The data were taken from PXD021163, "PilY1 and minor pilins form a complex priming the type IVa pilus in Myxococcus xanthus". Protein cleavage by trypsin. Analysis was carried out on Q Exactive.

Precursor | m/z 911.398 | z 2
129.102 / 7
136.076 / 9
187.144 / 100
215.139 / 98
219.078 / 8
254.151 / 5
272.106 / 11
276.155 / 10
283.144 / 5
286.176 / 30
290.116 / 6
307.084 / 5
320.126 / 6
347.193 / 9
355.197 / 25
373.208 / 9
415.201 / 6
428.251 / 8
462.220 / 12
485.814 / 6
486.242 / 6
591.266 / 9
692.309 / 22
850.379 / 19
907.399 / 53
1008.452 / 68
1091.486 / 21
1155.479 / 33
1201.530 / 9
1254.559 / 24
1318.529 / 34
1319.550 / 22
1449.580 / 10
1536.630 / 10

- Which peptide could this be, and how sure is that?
  1. TLASMYM(+15.99)TGGTTEDAEK	99%

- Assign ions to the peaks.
    276.155 y2
  347.193 y3
  462.220 y4
  591.266 y5
  692.309 y6
  850.379 y8
  907.399 y9
  1008.452 y10
  1155.479 y11
  1449.580 y13
  1536.630 y14
  215.139 b2
  286.176 b3
  373.208 b4
  129.102 y1-H2O
  1091.486 y11-CH4SO
  355.197 b4-H2O
  486.242 b5-H2O
  187.144 a2
  219.078 internal SM
  272.106 internal ASM-H2O
  290.116 internal ASM
  136.076 imm Y

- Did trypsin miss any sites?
  It has none.

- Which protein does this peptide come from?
  Tetratricopeptide repeat protein (MXAN_4208, Q1D4P0), residues 106 to 122.